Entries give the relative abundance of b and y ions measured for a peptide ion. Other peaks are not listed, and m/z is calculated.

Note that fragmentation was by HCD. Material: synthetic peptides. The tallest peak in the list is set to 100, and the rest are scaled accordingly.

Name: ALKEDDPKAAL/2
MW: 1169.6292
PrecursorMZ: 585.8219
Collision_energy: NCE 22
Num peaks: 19
132.102 3 y1+
185.128 4 b2+
203.139 3 y2+
274.176 5 y3+
313.223 6 b3+
442.266 7 b4+
449.237 4 b8++
484.756 21 b9++
493.761 54 y9++
499.324 85 y5+
520.275 30 b10++
557.293 8 b5+
614.351 6 y6+
672.320 100 b6+
729.378 10 y7+
858.420 27 y8+
897.468 11 b8+
968.505 4 b9+
986.515 7 y9+

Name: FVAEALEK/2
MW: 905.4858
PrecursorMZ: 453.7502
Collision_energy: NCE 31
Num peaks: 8
147.113 10 y1+
247.144 18 b2+
276.155 8 y2+
389.239 8 y3+
460.277 14 y4+
589.319 9 y5+
660.356 100 y6+
759.425 16 y7+

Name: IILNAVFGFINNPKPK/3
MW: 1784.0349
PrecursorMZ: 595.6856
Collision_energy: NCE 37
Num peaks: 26
147.113 12 y1+
227.175 92 b2+
244.166 89 y2+
292.182 2 y5++
340.259 5 b3+
372.261 9 y3+
405.745 2 y7++
454.302 3 b4+
469.313 67 y4+
479.279 5 y8++
507.790 8 y9++
525.340 10 b5+
581.324 19 y10++
583.356 22 y5+
624.408 3 b6+
630.859 4 y11++
666.377 3 y12++
697.399 56 y6+
810.483 39 y7+
828.498 2 b8+
957.552 24 y8+
1014.573 91 y9+
1161.641 100 y10+
1260.710 17 y11+
1331.747 8 y12+
1445.790 3 y13+

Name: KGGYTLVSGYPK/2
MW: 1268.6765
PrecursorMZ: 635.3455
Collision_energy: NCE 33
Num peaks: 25
147.113 11 y1+
186.124 4 b2+
243.145 2 b3+
244.166 100 y2+
310.674 1 b6++
360.208 1 b7++
403.724 1 b8++
406.208 5 b4+
407.229 5 y3+
464.250 6 y4+
507.256 3 b5+
551.282 12 y5+
562.293 1 b11++
620.340 7 b6+
650.351 7 y6+
719.409 6 b7+
763.435 5 y7+
806.441 2 b8+
863.462 9 b9+
864.483 10 y8+
1026.526 18 b10+
1027.546 8 y9+
1084.567 5 y10+
1123.578 1 b11+
1141.589 17 y11+

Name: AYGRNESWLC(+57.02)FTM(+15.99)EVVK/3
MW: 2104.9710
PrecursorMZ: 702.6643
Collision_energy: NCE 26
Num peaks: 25
147.113 13 y1+
173.128 5 y3++
235.108 2 b2+
246.181 10 y2+
345.250 2 y3+
361.691 2 y6++
435.225 7 y7++
474.292 7 y4+
482.717 23 b8++
515.241 35 y8++
539.259 13 b9++
619.275 6 b10++
621.328 12 y5+
691.316 9 b6+
692.809 2 b11++
722.375 45 y6+
778.348 27 b7+
869.444 65 y7+
881.372 5 b14++
936.443 22 y15++
964.427 71 b8+
1029.474 100 y8+
1077.511 41 b9+
1142.558 20 y9+
1237.542 6 b10+

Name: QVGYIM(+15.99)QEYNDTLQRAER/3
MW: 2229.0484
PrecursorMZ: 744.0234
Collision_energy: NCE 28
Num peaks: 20
175.119 11 y1+
228.134 13 b2+
285.156 4 b3+
375.199 3 y3+
437.249 16 y7++
448.219 3 b4+
494.762 2 y8++
551.784 4 y9++
561.303 2 b5+
633.315 21 y10++
697.837 22 y11++
708.339 2 b6+
761.866 54 y12++
835.384 94 y13++
873.490 7 y7+
891.926 50 y14++
973.457 11 y15++
1001.968 100 y16++
1028.476 1 b17++
1051.502 7 y17++

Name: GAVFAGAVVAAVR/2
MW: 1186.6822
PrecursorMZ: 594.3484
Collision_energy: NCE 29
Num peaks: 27
129.066 2 b2+
175.119 5 y1+
228.134 44 b3+
274.187 3 y2+
307.703 1 y6++
345.224 8 y3+
371.732 1 y8++
375.203 12 b4+
407.251 1 y9++
416.262 15 y4+
446.240 20 b5+
480.785 8 y10++
503.261 4 b6+
515.330 28 y5+
530.319 2 y11++
574.298 7 b7+
614.398 27 y6+
673.367 5 b8+
685.436 15 y7+
742.457 100 y8+
772.435 1 b9+
813.494 59 y9+
843.472 1 b10+
914.509 1 b11+
960.562 34 y10+
1013.578 1 b12+
1059.631 1 y11+

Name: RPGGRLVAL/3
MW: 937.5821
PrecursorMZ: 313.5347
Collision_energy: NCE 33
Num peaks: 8
132.102 52 y1+
203.139 10 y2+
262.656 100 b5++
319.198 33 b6++
368.204 4 b4+
368.732 28 b7++
404.251 9 b8++
736.458 7 b7+

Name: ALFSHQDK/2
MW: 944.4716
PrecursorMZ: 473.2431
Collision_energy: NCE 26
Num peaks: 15
147.113 13 y1+
185.128 33 b2+
262.140 2 y2+
264.132 2 y4++
307.648 4 y5++
332.197 5 b3+
381.182 62 y6++
419.229 1 b4+
437.725 29 y7++
527.257 14 y4+
556.288 6 b5+
614.289 41 y5+
761.358 100 y6+
799.373 8 b7+
874.442 4 y7+